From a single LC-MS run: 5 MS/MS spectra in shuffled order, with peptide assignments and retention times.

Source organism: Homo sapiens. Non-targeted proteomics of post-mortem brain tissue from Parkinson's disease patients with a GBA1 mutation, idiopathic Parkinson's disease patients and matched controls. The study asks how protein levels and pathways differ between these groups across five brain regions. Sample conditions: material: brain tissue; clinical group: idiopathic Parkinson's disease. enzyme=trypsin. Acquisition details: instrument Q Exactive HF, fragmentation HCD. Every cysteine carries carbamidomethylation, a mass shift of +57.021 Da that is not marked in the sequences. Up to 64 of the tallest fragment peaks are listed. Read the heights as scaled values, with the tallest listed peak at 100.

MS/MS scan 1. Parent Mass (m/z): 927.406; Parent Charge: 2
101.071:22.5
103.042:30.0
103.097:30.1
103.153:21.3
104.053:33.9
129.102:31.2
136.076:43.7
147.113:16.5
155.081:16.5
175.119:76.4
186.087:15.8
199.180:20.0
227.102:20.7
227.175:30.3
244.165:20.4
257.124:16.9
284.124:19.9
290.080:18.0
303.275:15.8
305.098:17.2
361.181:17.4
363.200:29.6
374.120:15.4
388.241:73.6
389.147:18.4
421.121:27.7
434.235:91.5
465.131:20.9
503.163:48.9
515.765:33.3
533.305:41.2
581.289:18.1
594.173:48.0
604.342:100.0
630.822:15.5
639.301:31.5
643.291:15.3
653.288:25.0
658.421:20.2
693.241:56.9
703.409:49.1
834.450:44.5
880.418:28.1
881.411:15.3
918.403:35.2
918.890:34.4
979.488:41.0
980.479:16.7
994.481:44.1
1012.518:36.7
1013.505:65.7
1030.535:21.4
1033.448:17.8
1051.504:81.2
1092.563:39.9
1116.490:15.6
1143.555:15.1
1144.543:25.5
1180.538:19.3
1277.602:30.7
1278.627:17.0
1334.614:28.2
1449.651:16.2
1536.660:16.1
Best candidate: [Acetyl]-MMCEVMPTISEDGRR
Conf.: 99%
Annotated peaks: 175.119 is y1 +R, 388.241 is y3 +GR, 1030.535 is y9, 515.765 is y9^2, 581.289 is y10^2 +M, 630.822 is y11^2 +V, 305.098 is b2 +[Acetyl]-MM, 465.131 is b3 +C, 594.173 is b4 +E, 693.241 is b5 +V, 1012.518 is y9-18, 1013.505 is y9-17, 1143.555 is y10-18, 1144.543 is y10-17, 918.403 is p-18^2, 918.890 is p-17^2, 389.147 is internal CEV, 421.121 is internal MCE, 643.291 is internal PTISED, 104.053 is imm M
Recorded at 137.9 min

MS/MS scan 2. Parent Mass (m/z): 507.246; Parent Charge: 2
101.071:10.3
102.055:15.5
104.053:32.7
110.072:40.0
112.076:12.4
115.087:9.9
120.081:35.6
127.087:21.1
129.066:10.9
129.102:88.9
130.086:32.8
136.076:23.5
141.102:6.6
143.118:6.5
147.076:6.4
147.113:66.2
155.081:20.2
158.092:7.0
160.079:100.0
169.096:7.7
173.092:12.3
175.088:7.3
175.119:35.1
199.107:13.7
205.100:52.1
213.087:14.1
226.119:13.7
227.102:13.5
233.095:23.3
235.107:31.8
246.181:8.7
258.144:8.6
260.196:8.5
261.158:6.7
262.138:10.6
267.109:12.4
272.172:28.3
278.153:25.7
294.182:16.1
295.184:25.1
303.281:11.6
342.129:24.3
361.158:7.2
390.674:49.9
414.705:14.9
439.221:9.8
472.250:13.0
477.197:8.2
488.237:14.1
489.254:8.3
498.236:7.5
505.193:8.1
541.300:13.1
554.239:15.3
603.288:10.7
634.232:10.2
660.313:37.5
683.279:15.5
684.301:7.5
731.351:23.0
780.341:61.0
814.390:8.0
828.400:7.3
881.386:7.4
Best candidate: GAGPAGMAEPR
Conf.: 99%
Annotated peaks: 175.119 is y1 +R, 272.172 is y2 +P, 472.250 is y4 +AE, 603.288 is y5 +M, 660.313 is y6 +G, 731.351 is y7 +A, 828.400 is y8 +P, 414.705 is y8^2, 129.066 is b2 +GA, 101.071 is a2, 158.092 is a3, 498.236 is p-18^2, 102.055 is imm E, 104.053 is imm M
Recorded at 41.2 min

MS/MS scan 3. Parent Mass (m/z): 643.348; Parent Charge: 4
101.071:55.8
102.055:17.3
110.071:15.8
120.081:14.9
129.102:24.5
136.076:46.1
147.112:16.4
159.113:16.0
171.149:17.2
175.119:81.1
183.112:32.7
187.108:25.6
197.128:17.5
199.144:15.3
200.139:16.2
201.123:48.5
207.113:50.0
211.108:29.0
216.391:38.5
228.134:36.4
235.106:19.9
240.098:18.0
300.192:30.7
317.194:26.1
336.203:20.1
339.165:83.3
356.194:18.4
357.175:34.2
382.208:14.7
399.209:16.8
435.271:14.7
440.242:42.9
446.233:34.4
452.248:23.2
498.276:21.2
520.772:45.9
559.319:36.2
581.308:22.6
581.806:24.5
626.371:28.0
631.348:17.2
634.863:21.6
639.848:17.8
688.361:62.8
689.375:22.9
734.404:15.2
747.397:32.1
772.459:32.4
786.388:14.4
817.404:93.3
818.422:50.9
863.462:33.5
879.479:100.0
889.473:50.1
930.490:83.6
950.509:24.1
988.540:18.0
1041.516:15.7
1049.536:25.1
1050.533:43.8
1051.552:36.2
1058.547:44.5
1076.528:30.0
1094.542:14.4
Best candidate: VVHVLEGESGSVVVQTAPGQVVSHR
Conf.: 99%
Annotated peaks: 175.119 is y1 +R, 399.209 is y3 +SH, 498.276 is y4 +V, 879.479 is y8, 440.242 is y8^2, 1051.552 is y10 +TA, 639.848 is y12^2 +VQ, 689.375 is y13^2 +V, 199.144 is b2 +VV, 336.203 is b3 +H, 435.271 is b4 +V, 863.462 is b8, 1094.542 is b11 +SGS, 581.308 is y11-18^2, 581.806 is y11-17^2, 1076.528 is b11-18, 171.149 is a2, 382.208 is internal PGQV, 101.071 is imm Q, 102.055 is imm E, 110.071 is imm H
Recorded at 98.2 min

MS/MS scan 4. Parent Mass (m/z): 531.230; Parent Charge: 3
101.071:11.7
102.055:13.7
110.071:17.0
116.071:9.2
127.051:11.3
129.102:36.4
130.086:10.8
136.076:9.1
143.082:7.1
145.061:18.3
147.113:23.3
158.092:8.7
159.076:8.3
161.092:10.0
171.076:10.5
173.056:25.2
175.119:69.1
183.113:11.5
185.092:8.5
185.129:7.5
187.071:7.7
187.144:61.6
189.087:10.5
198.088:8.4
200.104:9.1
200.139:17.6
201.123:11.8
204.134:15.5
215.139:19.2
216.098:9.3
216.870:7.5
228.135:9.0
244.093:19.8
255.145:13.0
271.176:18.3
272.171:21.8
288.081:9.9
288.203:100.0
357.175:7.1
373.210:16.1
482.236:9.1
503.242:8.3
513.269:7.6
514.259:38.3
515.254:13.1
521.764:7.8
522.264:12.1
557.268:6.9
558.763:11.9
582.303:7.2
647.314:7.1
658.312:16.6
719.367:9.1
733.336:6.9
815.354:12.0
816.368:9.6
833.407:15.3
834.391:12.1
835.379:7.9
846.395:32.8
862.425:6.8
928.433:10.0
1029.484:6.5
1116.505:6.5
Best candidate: DGDSTSTLEEHSEGK
Conf.: 99%
Annotated peaks: 147.113 is y1 +K, 204.134 is y2 +G, 557.268 is y5 +HSE, 815.354 is y7 +EE, 928.433 is y8 +L, 1029.484 is y9 +T, 1116.505 is y10 +S, 558.763 is y10^2, 173.056 is b2 +DG, 288.081 is b3 +D, 129.102 is y1-18, 130.086 is y1-17, 145.061 is a2, 102.055 is imm E, 110.071 is imm H
Recorded at 30.4 min

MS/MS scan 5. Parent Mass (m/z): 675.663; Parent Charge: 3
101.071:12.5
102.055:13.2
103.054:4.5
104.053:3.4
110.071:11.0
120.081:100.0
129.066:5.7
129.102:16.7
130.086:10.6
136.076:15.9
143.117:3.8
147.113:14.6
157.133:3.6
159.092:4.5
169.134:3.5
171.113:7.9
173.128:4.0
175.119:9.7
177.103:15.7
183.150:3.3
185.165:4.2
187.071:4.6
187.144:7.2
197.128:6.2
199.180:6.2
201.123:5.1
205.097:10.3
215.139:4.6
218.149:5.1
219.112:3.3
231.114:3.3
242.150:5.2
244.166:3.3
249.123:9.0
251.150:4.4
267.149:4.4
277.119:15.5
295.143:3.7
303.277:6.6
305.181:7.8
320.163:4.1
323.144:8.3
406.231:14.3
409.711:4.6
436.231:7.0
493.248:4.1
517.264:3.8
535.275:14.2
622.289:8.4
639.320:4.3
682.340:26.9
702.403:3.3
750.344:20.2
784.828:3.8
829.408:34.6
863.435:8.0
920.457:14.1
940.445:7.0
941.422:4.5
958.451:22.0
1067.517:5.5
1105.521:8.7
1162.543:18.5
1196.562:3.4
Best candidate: GQHLGEQLGFEFFETSAK
Conf.: 99%
Annotated peaks: 147.113 is y1 +K, 218.149 is y2 +A, 305.181 is y3 +S, 406.231 is y4 +T, 535.275 is y5 +E, 682.340 is y6 +F, 829.408 is y7 +F, 958.451 is y8 +E, 1105.521 is y9 +F, 1162.543 is y10 +G, 323.144 is b3 +GQH, 436.231 is b4 +L, 493.248 is b5 +G, 622.289 is b6 +E, 750.344 is b7 +Q, 863.435 is b8 +L, 920.457 is b9 +G, 1067.517 is b10 +F, 1196.562 is b11 +E, 129.102 is y1-18, 130.086 is y1-17, 201.123 is y2-17, 517.264 is y5-18, 940.445 is y8-18, 941.422 is y8-17, 143.117 is internal LG-28, 171.113 is internal LG, 177.103 is internal GF-28, 187.071 is internal GE, 205.097 is internal GF, 242.150 is internal QL, 249.123 is internal FE-28, 251.150 is internal HL, 267.149 is internal FF-28, 277.119 is internal FE, 295.143 is internal FF, 101.071 is imm Q, 102.055 is imm E, 110.071 is imm H, 120.081 is imm F
Recorded at 151.2 min